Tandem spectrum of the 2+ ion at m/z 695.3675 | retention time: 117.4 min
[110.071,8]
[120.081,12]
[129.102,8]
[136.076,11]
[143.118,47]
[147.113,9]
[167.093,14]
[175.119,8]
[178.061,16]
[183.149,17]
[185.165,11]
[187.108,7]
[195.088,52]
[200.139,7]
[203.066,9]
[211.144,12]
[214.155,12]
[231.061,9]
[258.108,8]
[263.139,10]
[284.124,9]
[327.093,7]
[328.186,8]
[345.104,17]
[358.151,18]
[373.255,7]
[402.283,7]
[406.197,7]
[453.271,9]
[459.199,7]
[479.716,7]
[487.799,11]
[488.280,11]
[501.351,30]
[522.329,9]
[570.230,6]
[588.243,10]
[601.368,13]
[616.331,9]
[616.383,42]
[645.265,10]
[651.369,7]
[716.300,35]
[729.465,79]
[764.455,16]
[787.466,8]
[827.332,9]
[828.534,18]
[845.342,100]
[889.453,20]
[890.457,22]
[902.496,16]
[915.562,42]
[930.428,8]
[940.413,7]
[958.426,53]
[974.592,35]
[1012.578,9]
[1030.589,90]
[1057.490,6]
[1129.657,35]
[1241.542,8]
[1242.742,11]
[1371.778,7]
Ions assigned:
147.11  y1 +K
522.33  y4 +YIV
651.37  y5 +E
764.46  y6 +L
974.59  y8 +PI
487.80  y8(2+)
231.06  b2 +DD
345.10  b4 +GG
129.10  y1-H2O
327.09  b4-H2O
203.07  a2
136.08  imm Y
Possible identities: {"DDGGAPILEYIVK": 0.90}
Elemental formula: C63H100N14O21
Precursor mass error: +1.2 ppm
Intensity explained: 13%
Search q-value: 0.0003
Source protein: Neural cell adhesion molecule 2 (NCAM2, A0A3Q1MA33)
Taxon: Bos taurus

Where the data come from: This one is from Bos taurus. Recorded for this sample: material: rod outer segment membranes. Digested with trypsin. Which instrument and fragmentation? Orbitrap Exploris 480 and HCD.